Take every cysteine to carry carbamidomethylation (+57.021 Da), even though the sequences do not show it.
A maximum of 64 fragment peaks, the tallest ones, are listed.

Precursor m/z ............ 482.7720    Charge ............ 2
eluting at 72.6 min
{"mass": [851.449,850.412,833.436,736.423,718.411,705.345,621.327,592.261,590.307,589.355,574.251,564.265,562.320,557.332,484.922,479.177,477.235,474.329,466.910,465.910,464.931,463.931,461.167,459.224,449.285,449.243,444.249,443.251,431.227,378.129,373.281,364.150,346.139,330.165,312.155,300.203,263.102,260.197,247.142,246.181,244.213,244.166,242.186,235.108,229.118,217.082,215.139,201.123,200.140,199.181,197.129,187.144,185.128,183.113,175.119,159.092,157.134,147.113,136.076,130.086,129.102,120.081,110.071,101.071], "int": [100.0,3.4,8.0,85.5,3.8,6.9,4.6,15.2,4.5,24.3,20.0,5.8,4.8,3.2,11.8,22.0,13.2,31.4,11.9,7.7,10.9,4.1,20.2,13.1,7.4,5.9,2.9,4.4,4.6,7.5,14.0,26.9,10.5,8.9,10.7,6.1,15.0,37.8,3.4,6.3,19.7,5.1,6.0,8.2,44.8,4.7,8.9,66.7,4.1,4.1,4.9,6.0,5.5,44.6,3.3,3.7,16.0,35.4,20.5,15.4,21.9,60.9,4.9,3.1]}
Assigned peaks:
  147.113 y1
  260.197 y2
  373.281 y3
  474.329 y4
  589.355 y5
  736.423 y6
  851.449 y7
  229.118 b2
  592.261 b5
  705.345 b6
  129.102 y1-H2O
  130.086 y1-NH3
  242.186 y2-H2O
  718.411 y6-H2O
  833.436 y7-H2O
  574.251 b5-H2O
  201.123 a2
  564.265 a5
  187.144 internal-TL-CO
  197.129 internal-TL-H2O
  215.139 internal-TL
  217.082 internal-DT
  235.108 internal-DF-CO
  263.102 internal-DF
  312.155 internal-DTL-H2O
  330.165 internal-DTL
  346.139 internal-FDT-H2O
  364.150 internal-FDT
  378.129 internal-DFD
  443.251 internal-DTLL
  477.235 internal-FDTL
  479.177 internal-DFDT
  120.081 F immonium
Candidate: LDFDTLLK
P(correct): 99%
Monoisotopic mass: 963.5277 Da; Precursor mass error: +1.8 ppm; Explained intensity: 74%; Bond coverage: 7 of 7; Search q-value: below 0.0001; Organism: Entamoeba histolytica; Neutral mass: 963.529 Da; Stretches of unproven order: none

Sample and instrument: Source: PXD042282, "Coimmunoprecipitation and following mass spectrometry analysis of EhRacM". Sampled organism(s): Entamoeba histolytica HM-1:IMSS. Sample conditions: strain: HM-1:IMSS; material: trophozoites; genotype: empty vector (pEhEx-HA mock); treatment: DSP crosslinking; medium: BIS medium; extract: anti-HA co-immunoprecipitation eluate. The proteins underwent trypsin digestion. Instrument for these spectra: Orbitrap Fusion Lumos.